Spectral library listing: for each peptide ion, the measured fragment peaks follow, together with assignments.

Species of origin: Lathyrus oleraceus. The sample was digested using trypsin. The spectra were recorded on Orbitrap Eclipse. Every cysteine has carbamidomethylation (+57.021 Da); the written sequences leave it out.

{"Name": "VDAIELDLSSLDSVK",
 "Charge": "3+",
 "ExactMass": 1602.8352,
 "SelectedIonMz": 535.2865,
 "mz": [120.08,129.10,130.09,131.08,136.08,147.11,157.13,159.08,169.10,173.13,175.12,185.13,187.11,197.13,201.12,215.10,215.14,225.12,229.12,243.13,246.18,286.14,298.14,300.16,314.17,316.15,333.21,340.15,353.22,358.16,371.23,385.17,399.22,403.18,411.23,415.18,429.20,448.24,457.23,471.24,500.27,510.25,528.27,542.28,561.32,641.35,643.29,648.36,657.31,669.37,699.36,717.37,735.39,738.37,756.38,777.39,830.46,848.47,927.48,945.49,963.49,1076.57,1077.59,1205.62],
 "I": [108,99,52,46,136,140,151,50,63,107,52,58,166,46,186,244,66,39,116,103,43,369,38,91,78,67,167,70,72,51,154,60,151,81,40,73,205,249,44,50,49,47,209,100,236,77,44,599,69,45,90,84,999,38,233,70,36,167,36,37,153,38,41,34],
 "annotation": ["","y1-H2O","y1-NH3","","","y1","AI-CO internal","","","LS-CO internal","","AI internal","a2","","LS internal","b2","IE-CO internal","IE-H2O internal","LD internal","IE internal","y2","b3","DLS-H2O internal","DAI internal","AIE internal","DLS internal","y3","ELD-H2O internal","","ELD internal","a4","","b4","DLSS internal","","","DAIE internal","y4","","IELD internal","a5","b5-H2O","b5","","y5","b6","","y6","","","","y7-H2O","y7","b7-H2O","b7","","y8-H2O","y8","","y9-H2O","y9","y10","","y11"]}
Confidence: confident

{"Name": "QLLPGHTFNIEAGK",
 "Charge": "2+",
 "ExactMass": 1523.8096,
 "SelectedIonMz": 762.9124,
 "mz": [110.07,129.10,130.09,147.11,186.12,196.14,197.13,204.13,214.16,224.14,225.12,242.15,275.17,292.14,337.22,338.21,355.23,386.20,393.19,404.22,496.26,500.26,508.76,509.26,537.78,576.80,577.30,585.80,586.30,631.34,642.34,642.84,654.30,745.40,745.90,750.37,754.41,754.90,767.39,768.39,778.41,879.45,880.46,896.43,897.43,967.46,968.47,991.51,992.50,1016.52,1017.52,1025.49,1073.54,1074.54,1104.59,1105.59,1152.58,1153.58,1154.57,1170.59,1171.59,1233.64,1234.63,1284.68],
 "I": [60,89,44,68,51,86,126,179,379,169,55,402,215,46,122,65,303,39,31,95,36,61,56,101,44,49,163,183,614,54,40,195,65,51,74,35,328,390,89,93,81,133,166,77,99,52,96,45,69,43,89,50,48,108,35,46,33,95,35,306,999,40,57,117],
 "annotation": ["imm H","y1-H2O","y1-NH3","y1","y2-H2O","","","y2","a2","b2-H2O","b2-NH3","b2","y3","PGH internal","b3-H2O","b3-NH3","b3","y4-H2O","PGHT internal","y4","","","y9^2","","","y11-H2O^2","","y11^2","","y6","y12^2","","PGHTFN internal","","","","","","","","y7","y8","","","","","","b9-NH3","","y9","","","y10","","b10-NH3","b10-NH3 isotope","y11-H2O","","","y11","","","",""]}
Confidence: confident